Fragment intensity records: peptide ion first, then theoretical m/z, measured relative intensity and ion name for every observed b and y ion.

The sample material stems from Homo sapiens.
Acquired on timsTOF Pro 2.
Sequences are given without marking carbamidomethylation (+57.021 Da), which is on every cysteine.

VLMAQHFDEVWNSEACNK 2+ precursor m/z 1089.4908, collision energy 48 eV
344.2002 24 b3
543.2960 65 b5
708.2981 72 y6
827.4233 23 b7
942.4502 38 b8
1107.4888 100 y9
1236.5314 44 y10
1635.6857 44 y13

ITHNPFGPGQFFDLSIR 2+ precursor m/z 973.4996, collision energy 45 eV
288.2030 50 y2
352.1979 39 b3
375.2350 34 y3
466.2408 100 b4
488.3191 31 y4
563.2936 20 b5
603.3461 5 y5
710.3621 41 b6
750.4145 21 y6
767.3835 68 b7
897.4828 48 y7
921.4577 16 b9
1049.5164 39 b10
1179.6157 21 y10
1196.5847 20 b11
1236.6372 29 y11
1383.7056 9 y12
1458.6801 25 b13
1480.7583 46 y13
1571.7642 20 b14

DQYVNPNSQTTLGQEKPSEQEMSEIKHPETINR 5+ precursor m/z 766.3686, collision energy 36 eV
244.0928 62 b2
407.1561 30 b3
506.2245 47 b4
618.8384 46 y10²⁺
620.2675 42 b5
632.3362 71 y5
662.3544 100 y11²⁺
729.3890 43 y6
831.3632 32 b7
918.3952 62 b8
994.4714 35 b18²⁺
1012.9890 53 y17²⁺

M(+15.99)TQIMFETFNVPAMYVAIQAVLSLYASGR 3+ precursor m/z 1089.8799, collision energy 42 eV
390.2096 100 y4
490.2330 11 b4
753.3890 27 y7
965.5414 11 y9
1036.5786 45 y10

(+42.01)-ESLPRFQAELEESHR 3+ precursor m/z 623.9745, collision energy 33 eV
450.2145 67 y7²⁺
550.7722 99 b9²⁺
625.3304 41 b5
657.2951 30 y5
736.3568 57 b12²⁺
772.3988 65 b6
899.4218 69 y7
900.4574 60 b7
970.4589 55 y8
971.4945 100 b8
1213.6212 29 b10
1401.6870 7 y11

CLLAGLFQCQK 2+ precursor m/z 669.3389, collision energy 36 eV
274.1220 81 b2
387.2061 100 b3
435.2020 53 y3
458.2432 81 b4
563.2606 81 y4
628.3487 79 b6
710.3290 60 y5
775.4171 58 b7
880.4346 42 y7
951.4717 61 y8
1064.5558 79 y9

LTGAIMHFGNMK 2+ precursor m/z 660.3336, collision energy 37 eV
278.1533 28 y2
343.1976 71 b4
392.1962 84 y3
449.2177 71 y4
456.2816 34 b5
587.3221 48 b6
596.2861 64 y5
724.3810 47 b7
733.3450 100 y6
864.3855 67 y7
871.4495 40 b8
928.4709 65 b9
977.4695 75 y8
1042.5139 33 b10
1048.5067 27 y9
1105.5281 71 y10
1206.5758 60 y11

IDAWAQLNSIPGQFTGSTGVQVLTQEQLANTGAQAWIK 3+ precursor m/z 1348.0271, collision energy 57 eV
517.3133 47 y4
557.2719 40 b5
685.3304 38 b6
715.3754 100 y13²⁺
773.4305 19 y7
798.4145 47 b7
874.4781 53 y8
886.4705 7 y16²⁺
988.5211 59 y9
999.4894 32 b9
1059.5582 67 y10
1112.5735 42 b10
1172.6422 43 y11
1394.7063 44 b13
1429.7434 7 y13
1465.7540 46 y28²⁺

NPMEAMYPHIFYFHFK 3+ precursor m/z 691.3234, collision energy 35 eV
294.1812 43 y2
472.1860 32 b4
543.2231 28 b5
569.7953 69 y8²⁺
578.3085 26 y4
618.3217 100 y9²⁺
666.2992 59 b11²⁺
741.3719 15 y5
765.3735 49 y11²⁺
800.8921 54 y12²⁺
865.4134 65 y13²⁺
888.4403 62 y6
930.9337 46 y14²⁺
934.3798 58 b8
1001.5244 36 y7
1235.6360 31 y9
1398.6993 29 y10

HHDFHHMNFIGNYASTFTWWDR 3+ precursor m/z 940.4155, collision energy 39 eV
275.1251 60 b2
390.1520 56 b3
406.1728 60 b6²⁺
476.2252 24 y3
528.7145 40 b8²⁺
537.2205 30 b4
602.2487 90 b9²⁺
658.7907 35 b10²⁺
662.3045 62 y4
674.2794 69 b5
687.3015 77 b11²⁺
744.3229 81 b12²⁺
752.3362 31 y12²⁺
763.3522 47 y5
811.3383 34 b6
825.8546 68 b13²⁺
861.3732 78 b14²⁺
904.8892 46 b15²⁺
910.4206 84 y6
939.4339 56 y15²⁺
942.3788 26 b7
955.4130 31 b16²⁺
1011.4683 100 y7
1079.4711 25 b18²⁺
1098.5004 37 y8
1169.5375 39 y9
1215.5472 51 y19²⁺
1273.0608 47 y20²⁺
1316.5742 39 b10
1332.6007 37 y10
1341.5902 58 y21²⁺
1373.5956 14 b11
1446.6437 33 y11
1503.6652 19 y12
1616.7493 14 y13

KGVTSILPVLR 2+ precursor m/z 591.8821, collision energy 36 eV
285.1921 100 b3
288.2030 51 y2
386.2398 59 b4
387.2714 27 y3
473.2718 34 b5
484.3242 53 y4
586.3559 29 b6
597.4083 42 y5
699.4399 28 b7
710.4923 29 y6
797.5244 83 y7
895.5612 33 b9
898.5720 90 y8
997.6404 30 y9
1008.6452 10 b10
1054.6619 72 y10